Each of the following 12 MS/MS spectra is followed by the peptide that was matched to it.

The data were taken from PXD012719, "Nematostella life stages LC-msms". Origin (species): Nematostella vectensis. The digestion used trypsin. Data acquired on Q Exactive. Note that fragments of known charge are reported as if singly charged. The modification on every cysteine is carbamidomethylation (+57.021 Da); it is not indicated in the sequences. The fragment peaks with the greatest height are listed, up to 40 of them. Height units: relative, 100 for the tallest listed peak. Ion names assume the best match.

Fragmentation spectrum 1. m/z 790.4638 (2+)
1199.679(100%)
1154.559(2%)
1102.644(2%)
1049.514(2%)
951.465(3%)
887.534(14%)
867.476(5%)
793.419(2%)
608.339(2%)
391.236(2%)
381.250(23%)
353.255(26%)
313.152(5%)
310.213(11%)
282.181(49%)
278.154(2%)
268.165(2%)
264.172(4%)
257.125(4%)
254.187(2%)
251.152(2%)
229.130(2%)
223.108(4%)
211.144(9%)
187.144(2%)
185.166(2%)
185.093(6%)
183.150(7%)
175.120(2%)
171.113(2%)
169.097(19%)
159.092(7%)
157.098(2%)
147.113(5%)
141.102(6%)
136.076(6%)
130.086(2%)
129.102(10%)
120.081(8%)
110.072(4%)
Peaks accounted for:
m/z 1199.679: y12
m/z 282.181: b3
m/z 353.255: a4
m/z 381.250: b4
m/z 169.097: b2
m/z 887.534: y8
m/z 310.213: int(PLV)
m/z 129.102: y1-H2O
m/z 211.144: int(PL)
m/z 120.081: imm. F
m/z 183.150: int(PL-CO)
m/z 141.102: a2
m/z 185.093: int(PS)
m/z 313.152: int(PSGA)
m/z 147.113: y1
m/z 264.172: b3-H2O
m/z 157.098: int(PS-CO)
m/z 254.187: a3
m/z 130.086: y1-NH3
m/z 268.165: int(APV)
Assignment: APLVPSGAPVVNALFK (90%)
Modified residues: none
Protein match: Inositol-3-phosphate synthase (NEMVEDRAFT_v1g229609, A7S7W6)
Position in protein: 464-479
Measured neutral mass: 1578.913 Da

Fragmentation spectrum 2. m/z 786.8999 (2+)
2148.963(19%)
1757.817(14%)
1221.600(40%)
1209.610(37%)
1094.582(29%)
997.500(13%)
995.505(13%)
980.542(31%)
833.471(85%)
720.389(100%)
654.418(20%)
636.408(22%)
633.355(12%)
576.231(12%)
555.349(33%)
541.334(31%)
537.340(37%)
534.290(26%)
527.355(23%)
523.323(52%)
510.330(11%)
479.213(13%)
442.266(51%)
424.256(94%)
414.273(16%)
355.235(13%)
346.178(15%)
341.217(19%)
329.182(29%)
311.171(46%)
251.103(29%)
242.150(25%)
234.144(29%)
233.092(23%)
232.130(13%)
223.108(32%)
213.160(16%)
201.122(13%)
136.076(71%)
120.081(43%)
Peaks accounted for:
m/z 720.389: y7
m/z 833.471: y8
m/z 136.076: imm. Y
m/z 120.081: imm. F
m/z 1209.610: y11
m/z 223.108: a2
m/z 980.542: y9
m/z 251.103: b2
m/z 234.144: y2
m/z 1094.582: y10
m/z 534.290: y5
m/z 233.092: b2-H2O
m/z 346.178: b3-H2O
m/z 201.122: int(SL)
m/z 479.213: b4
m/z 576.231: b5-NH3
m/z 633.355: y6
Assignment: YSLDNFISVNSVSK (99%)
Modified residues: none
Measured neutral mass: 1571.785 Da

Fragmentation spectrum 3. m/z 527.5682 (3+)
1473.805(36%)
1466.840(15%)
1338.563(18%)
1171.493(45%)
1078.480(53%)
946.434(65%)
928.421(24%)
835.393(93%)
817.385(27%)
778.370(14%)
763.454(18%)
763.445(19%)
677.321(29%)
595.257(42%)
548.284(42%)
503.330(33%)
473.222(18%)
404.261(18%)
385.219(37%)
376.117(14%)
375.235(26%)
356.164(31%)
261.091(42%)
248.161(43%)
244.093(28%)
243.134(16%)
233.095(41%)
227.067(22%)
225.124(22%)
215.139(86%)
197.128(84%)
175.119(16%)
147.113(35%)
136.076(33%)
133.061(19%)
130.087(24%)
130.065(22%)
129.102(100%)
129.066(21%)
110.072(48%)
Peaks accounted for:
m/z 129.102: y1-H2O
m/z 835.393: y7
m/z 215.139: a2
m/z 946.434: y8-NH3
m/z 1078.480: y9
m/z 110.072: imm. H
m/z 248.161: y2
m/z 548.284: y4
m/z 261.091: int(ME)
m/z 595.257: y10-H2O 2+
m/z 233.095: int(ME-CO)
m/z 385.219: y3
m/z 147.113: y1
m/z 136.076: imm. Y
m/z 356.164: b3-H2O
m/z 677.321: y5
m/z 244.093: int(DQ)
m/z 817.385: y7-H2O
m/z 130.087: y1-NH3
m/z 225.124: b2-H2O
m/z 473.222: y8-H2O 2+
m/z 1338.563: y11
m/z 243.134: b2
m/z 778.370: y6
m/z 376.117: int(MED)
Assignment: ELMEDQGTEYHTK (99%)
Modified residues: none
Protein match: Enoyl-CoA hydratase domain-containing protein 3, mitochondrial (NEMVEDRAFT_v1g174800, A7SVJ4)
Position in protein: 99-111
Measured neutral mass: 1579.683 Da

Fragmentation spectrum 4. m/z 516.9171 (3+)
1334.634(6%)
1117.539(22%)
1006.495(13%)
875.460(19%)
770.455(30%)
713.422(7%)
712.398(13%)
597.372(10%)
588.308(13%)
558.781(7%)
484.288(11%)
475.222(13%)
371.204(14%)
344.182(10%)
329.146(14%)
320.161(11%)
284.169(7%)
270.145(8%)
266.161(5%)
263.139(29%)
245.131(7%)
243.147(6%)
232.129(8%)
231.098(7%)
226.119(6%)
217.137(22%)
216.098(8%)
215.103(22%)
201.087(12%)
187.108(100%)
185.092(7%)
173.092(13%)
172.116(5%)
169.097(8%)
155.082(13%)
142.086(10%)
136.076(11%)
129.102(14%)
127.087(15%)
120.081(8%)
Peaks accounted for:
m/z 187.108: a2
m/z 215.103: b2
m/z 1117.539: y9-NH3
m/z 875.460: y7
m/z 129.102: y1-H2O
m/z 371.204: y3
m/z 329.146: int(AEQ)
m/z 712.398: y6
m/z 1006.495: y8
m/z 173.092: int(AE-CO)
m/z 201.087: int(AE)
m/z 484.288: y4
m/z 136.076: imm. Y
m/z 597.372: y5
m/z 558.781: y9-H2O 2+
m/z 284.169: y2
m/z 1334.634: y11
m/z 266.161: y2-H2O
Assignment: DVAEQMYDILSHK (99%)
Modified residues: none
Protein match: ADP-ribosylation factor-related protein 1 (NEMVEDRAFT_v1g79420, A7REZ8)
Position in protein: 149-161
Measured neutral mass: 1547.729 Da

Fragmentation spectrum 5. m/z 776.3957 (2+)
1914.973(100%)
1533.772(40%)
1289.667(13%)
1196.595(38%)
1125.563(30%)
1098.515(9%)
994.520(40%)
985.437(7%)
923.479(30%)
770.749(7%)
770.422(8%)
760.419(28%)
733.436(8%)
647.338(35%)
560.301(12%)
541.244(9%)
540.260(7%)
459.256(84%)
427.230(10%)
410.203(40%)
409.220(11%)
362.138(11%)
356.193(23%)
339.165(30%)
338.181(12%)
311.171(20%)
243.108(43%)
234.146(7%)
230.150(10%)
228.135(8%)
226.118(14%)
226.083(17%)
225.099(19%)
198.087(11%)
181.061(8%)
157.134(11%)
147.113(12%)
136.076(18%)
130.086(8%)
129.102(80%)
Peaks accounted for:
m/z 459.256: y4
m/z 129.102: y1-H2O
m/z 243.108: b2
m/z 410.203: b4-NH3
m/z 994.520: y9
m/z 1196.595: y11
m/z 647.338: y6
m/z 923.479: y8
m/z 339.165: b3-NH3
m/z 1125.563: y10
m/z 760.419: y7
m/z 356.193: b3
m/z 225.099: b2-H2O
m/z 136.076: imm. Y
m/z 226.083: b2-NH3
m/z 226.118: int(PQ)
m/z 560.301: y5
m/z 338.181: b3-H2O
m/z 147.113: y1
m/z 409.220: b4-H2O
m/z 427.230: b4
m/z 541.244: b5-NH3
m/z 130.086: y1-NH3
m/z 228.135: int(NI)
m/z 234.146: y2
m/z 540.260: b5-H2O
Assignment: QNIAMAYISTPQSK (99%)
Modified residues: none
Protein match: Aminomethyltransferase (NEMVEDRAFT_v1g137645, A7SY95)
Position in protein: 327-340
Measured neutral mass: 1550.777 Da

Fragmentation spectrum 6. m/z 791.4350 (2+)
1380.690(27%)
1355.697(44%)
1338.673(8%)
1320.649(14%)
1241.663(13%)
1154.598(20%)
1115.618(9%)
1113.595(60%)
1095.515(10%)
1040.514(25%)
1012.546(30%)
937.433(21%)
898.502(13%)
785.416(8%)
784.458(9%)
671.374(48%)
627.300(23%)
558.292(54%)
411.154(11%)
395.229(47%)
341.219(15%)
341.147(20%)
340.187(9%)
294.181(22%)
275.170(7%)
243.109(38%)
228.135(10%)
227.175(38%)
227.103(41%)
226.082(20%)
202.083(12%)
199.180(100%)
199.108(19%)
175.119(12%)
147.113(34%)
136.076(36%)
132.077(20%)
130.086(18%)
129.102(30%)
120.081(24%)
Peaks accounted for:
m/z 199.180: a2
m/z 1113.595: y9
m/z 558.292: y4
m/z 671.374: y5
m/z 395.229: y3
m/z 1355.697: y11
m/z 243.109: int(NQ)
m/z 227.175: b2
m/z 136.076: imm. Y
m/z 147.113: y1
m/z 129.102: y1-H2O
m/z 1012.546: y8
m/z 120.081: imm. F
m/z 294.181: y2
m/z 130.086: y1-NH3
m/z 341.219: b3
m/z 1241.663: y10
m/z 898.502: y7
m/z 228.135: int(IN)
m/z 784.458: y6
m/z 1338.673: y11-NH3
Assignment: LINQTNNILYTFK (99%)
Modified residues: none
Measured neutral mass: 1580.855 Da

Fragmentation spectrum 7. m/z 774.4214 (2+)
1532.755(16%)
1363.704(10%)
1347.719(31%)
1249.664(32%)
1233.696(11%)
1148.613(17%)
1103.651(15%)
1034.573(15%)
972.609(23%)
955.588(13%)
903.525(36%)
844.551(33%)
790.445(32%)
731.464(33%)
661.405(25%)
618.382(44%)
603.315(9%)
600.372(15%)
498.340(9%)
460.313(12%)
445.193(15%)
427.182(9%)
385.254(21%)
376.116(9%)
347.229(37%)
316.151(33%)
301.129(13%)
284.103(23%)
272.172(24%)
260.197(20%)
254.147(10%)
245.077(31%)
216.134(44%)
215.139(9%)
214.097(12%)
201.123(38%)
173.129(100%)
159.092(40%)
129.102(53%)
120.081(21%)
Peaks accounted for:
m/z 173.129: a2
m/z 216.134: int(SK)
m/z 618.382: y6
m/z 201.123: b2
m/z 347.229: y3
m/z 731.464: y7
m/z 844.551: y8
m/z 316.151: b3
m/z 245.077: int(DE)
m/z 1347.719: y12
m/z 972.609: y9
m/z 260.197: y2
m/z 600.372: y6-H2O
m/z 1103.651: y10
m/z 445.193: b4
m/z 955.588: y9-NH3
m/z 460.313: y4
m/z 376.116: int(DEM)
m/z 427.182: b4-H2O
m/z 215.139: int(TI)
Assignment: SLDEMQLLGTISKI (99%)
Modified residues: none
Protein match: Choline/carnitine acyltransferase domain-containing protein (NEMVEDRAFT_v1g95805, A7RW65)
Position in protein: 592-605
Measured neutral mass: 1546.828 Da

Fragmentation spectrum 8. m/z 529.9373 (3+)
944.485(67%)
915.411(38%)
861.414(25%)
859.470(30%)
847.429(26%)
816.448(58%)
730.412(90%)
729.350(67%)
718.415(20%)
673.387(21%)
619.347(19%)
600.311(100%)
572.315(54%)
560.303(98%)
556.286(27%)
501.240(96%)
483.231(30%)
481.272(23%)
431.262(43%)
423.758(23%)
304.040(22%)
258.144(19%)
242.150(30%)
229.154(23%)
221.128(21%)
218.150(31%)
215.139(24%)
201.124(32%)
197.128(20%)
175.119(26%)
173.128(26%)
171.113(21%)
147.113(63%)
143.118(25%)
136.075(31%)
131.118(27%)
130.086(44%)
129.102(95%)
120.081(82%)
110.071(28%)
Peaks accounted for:
m/z 600.311: b5
m/z 560.303: y5
m/z 501.240: b4
m/z 129.102: y1-H2O
m/z 730.412: y7
m/z 729.350: b6
m/z 147.113: y1
m/z 572.315: a5
m/z 130.086: y1-NH3
m/z 431.262: y4
m/z 915.411: b8
m/z 201.124: y2-NH3
m/z 218.150: y2
m/z 483.231: b4-H2O
m/z 143.118: int(GL-CO)
m/z 673.387: y6
m/z 171.113: int(GL)
Assignment: NRETVEEGLENVAK (99%)
Modified residues: none
Protein match: 15-oxoprostaglandin 13-reductase (NEMVEDRAFT_v1g165928, A7S3A7)
Position in protein: 319-332
Measured neutral mass: 1586.790 Da

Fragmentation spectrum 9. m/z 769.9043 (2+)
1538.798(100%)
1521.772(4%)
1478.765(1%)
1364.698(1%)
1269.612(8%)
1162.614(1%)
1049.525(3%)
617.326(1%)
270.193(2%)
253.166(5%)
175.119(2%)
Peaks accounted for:
m/z 1538.798: p
m/z 1269.612: y11
m/z 253.166: b2-NH3
m/z 1049.525: b9
m/z 175.119: y1
m/z 270.193: b2
m/z 617.326: b11 2+
m/z 1364.698: b12
m/z 1162.614: b10
Assignment: IRPQSWSGHIAMR (90%)
Modified residues: none
Measured neutral mass: 1537.794 Da

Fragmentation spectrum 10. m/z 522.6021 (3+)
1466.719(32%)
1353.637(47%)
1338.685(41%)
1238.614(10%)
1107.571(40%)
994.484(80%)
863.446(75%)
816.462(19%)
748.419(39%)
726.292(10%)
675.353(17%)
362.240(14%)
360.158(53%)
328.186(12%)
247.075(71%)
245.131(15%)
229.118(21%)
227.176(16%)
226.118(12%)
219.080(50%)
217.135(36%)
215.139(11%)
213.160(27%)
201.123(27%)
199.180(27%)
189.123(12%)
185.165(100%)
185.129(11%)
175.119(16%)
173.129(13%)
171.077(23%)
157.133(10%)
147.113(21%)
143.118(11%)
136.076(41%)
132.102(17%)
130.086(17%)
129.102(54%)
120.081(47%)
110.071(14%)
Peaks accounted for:
m/z 185.165: a2
m/z 994.484: y9
m/z 863.446: y8
m/z 247.075: int(DM)
m/z 129.102: y1-H2O
m/z 360.158: int(LDM)
m/z 219.080: int(DM-CO)
m/z 1353.637: y12
m/z 1107.571: y10
m/z 748.419: y7
m/z 217.135: int(ML-CO)
m/z 1466.719: y13
m/z 213.160: b2
m/z 201.123: int(LS)
m/z 147.113: y1
m/z 229.118: int(LD)
m/z 130.086: y1-NH3
m/z 245.131: int(ML)
m/z 362.240: y3
m/z 173.129: int(LS-CO)
m/z 328.186: b3
m/z 1238.614: y11
Assignment: VLDMLMDGSELSKK (99%)
Modified residues: none
Protein match: Aminotransferase class I/classII large domain-containing protein (NEMVEDRAFT_v1g113623, A7SCT4)
Position in protein: 300-313
Measured neutral mass: 1564.784 Da

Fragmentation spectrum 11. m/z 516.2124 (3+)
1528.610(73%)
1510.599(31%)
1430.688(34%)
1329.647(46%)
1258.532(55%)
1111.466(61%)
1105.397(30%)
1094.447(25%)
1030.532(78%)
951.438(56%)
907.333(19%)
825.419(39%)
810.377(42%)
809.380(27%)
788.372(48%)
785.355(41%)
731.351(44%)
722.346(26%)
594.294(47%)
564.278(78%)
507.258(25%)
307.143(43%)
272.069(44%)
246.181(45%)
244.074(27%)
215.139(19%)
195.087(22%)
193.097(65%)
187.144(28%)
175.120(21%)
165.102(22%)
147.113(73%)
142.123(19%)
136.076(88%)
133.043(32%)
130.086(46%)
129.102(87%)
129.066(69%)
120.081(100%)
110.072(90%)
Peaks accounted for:
m/z 120.081: imm. F
m/z 110.072: imm. H
m/z 136.076: imm. Y
m/z 129.102: y1-H2O
m/z 147.113: y1
m/z 1111.466: y9
m/z 951.438: y8
m/z 1258.532: y10
m/z 788.372: y7
m/z 594.294: y5
m/z 130.086: y1-NH3
m/z 272.069: b2-NH3
m/z 731.351: y6
m/z 307.143: y2
m/z 133.043: imm. C(cam)
m/z 507.258: y4
m/z 1094.447: y9-NH3
m/z 195.087: int(GH)
Assignment: QCFCYGHSTVCK (99%)
Modified residues: only the fixed ones
Protein match: Laminin subunit gamma-1 (NEMVEDRAFT_v1g119462, A7SIF3)
Position in protein: 478-489
Measured neutral mass: 1545.615 Da

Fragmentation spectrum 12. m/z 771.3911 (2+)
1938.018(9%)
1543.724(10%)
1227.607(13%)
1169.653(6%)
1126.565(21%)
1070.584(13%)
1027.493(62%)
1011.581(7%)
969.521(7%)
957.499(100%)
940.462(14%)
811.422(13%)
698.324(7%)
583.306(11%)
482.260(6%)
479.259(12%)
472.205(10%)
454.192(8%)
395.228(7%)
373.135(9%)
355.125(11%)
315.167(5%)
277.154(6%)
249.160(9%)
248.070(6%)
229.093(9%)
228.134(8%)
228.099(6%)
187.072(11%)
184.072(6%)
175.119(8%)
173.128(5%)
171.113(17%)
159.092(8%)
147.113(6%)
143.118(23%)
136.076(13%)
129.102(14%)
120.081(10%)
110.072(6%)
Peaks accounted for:
m/z 957.499: y9
m/z 1070.584: y10
m/z 479.259: y9 2+
m/z 355.125: b4-H2O
m/z 187.072: b2
m/z 472.205: b5
m/z 373.135: b4
m/z 454.192: b5-H2O
m/z 175.119: y1
m/z 1169.653: y11
Assignment: EGGEVIPGSVEALER (90%)
Modified residues: none
Protein match: Phospholysine phosphohistidine inorganic pyrophosphate phosphatase (NEMVEDRAFT_v1g190669, A7SK19)
Position in protein: 30-44
Measured neutral mass: 1540.768 Da